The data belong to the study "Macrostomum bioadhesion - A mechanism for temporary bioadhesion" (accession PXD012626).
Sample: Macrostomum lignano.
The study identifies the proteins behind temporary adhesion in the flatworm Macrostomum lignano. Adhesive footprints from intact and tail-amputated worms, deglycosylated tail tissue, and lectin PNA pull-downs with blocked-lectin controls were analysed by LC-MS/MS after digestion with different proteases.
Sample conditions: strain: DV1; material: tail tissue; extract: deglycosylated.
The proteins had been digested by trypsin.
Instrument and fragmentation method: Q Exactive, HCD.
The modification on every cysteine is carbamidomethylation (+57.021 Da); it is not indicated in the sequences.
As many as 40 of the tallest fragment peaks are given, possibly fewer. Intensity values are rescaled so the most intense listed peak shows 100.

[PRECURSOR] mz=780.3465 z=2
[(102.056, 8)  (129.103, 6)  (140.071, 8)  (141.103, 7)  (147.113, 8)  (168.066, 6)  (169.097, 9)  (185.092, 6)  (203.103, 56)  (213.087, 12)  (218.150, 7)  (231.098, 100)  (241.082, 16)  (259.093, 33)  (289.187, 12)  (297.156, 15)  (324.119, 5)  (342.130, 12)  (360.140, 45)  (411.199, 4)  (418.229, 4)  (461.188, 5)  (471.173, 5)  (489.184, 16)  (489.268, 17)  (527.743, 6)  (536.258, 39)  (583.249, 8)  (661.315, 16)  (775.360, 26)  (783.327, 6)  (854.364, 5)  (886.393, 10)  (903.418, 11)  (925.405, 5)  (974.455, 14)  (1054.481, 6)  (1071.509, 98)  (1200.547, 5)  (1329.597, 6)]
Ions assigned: 147.113 [y1 +K]; 218.150 [y2 +A]; 289.187 [y3 +A]; 418.229 [y4 +E]; 489.268 [y5 +A]; 661.315 [y7 +GD]; 775.360 [y8 +N]; 903.418 [y9 +Q]; 974.455 [y10 +A]; 1071.509 [y11 +P]; 536.258 [y11(2+)]; 1200.547 [y12 +E]; 1329.597 [y13 +E]; 231.098 [b2 +TE]; 360.140 [b3 +E]; 489.184 [b4 +E]; 129.103 [y1-H2O]; 886.393 [y9-NH3]; 1054.481 [y11-NH3]; 527.743 [y11-NH3(2+)]; 213.087 [b2-H2O]; 342.130 [b3-H2O]; 471.173 [b4-H2O]; 203.103 [a2]; 461.188 [a4]; 141.103 [PA-CO internal]; 169.097 [PA internal]; 241.082 [EE-H2O internal]; 259.093 [EE internal]; 297.156 [PAQ internal]; 411.199 [PAQN internal]; 583.249 [PAQNGD internal]; 102.056 [E immonium]
Candidates:
* TEEEPAQNGDAEAAK - secure, 99%
Molecular formula: C62H98N18O29; Calculated mass: 1558.6747 Da; Mass error: +2.4 ppm; Explained intensity: 94%; Protein's organism: Macrostomum lignano